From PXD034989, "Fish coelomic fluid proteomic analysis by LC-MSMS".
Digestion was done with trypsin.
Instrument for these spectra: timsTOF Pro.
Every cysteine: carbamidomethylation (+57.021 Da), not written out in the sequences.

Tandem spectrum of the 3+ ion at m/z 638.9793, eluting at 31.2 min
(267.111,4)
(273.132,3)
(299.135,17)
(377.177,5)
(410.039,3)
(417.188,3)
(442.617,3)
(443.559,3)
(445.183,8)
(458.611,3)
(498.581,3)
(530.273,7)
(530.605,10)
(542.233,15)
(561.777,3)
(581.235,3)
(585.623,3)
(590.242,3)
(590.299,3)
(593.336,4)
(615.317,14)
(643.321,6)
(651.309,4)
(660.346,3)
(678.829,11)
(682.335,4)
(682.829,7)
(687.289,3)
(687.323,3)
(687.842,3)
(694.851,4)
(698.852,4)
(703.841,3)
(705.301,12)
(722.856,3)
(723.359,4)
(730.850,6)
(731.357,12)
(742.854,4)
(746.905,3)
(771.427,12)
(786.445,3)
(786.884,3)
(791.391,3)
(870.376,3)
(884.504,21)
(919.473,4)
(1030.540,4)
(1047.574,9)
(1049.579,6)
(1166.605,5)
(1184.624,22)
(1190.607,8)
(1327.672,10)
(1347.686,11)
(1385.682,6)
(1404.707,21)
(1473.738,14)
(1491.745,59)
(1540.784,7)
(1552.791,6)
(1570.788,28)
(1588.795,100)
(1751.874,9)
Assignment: YYPSGYHYIRPFHSK [99%]
Chemical formula: C93H123N23O22
Calculated mass: 1913.9213 Da
Share of listed intensity explained: 65%
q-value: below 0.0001
Precursor neutral mass: 1913.916 Da
Fragment annotation: [(615.317, "y5"), (771.427, "y6"), (884.504, "y7"), (1047.574, "y8"), (1184.624, "y9"), (1347.686, "y10"), (1404.707, "y11"), (1491.745, "y12"), (1588.795, "y13"), (530.273, "y13+++"), (1751.874, "y14"), (1030.540, "y8-NH3"), (1166.605, "y9-H2O"), (1473.738, "y12-H2O"), (1570.788, "y13-H2O"), (299.135, "a2"), (445.183, "internal SGYH"), (542.233, "internal PSGYH"), (530.605, "y13+++ M+1")]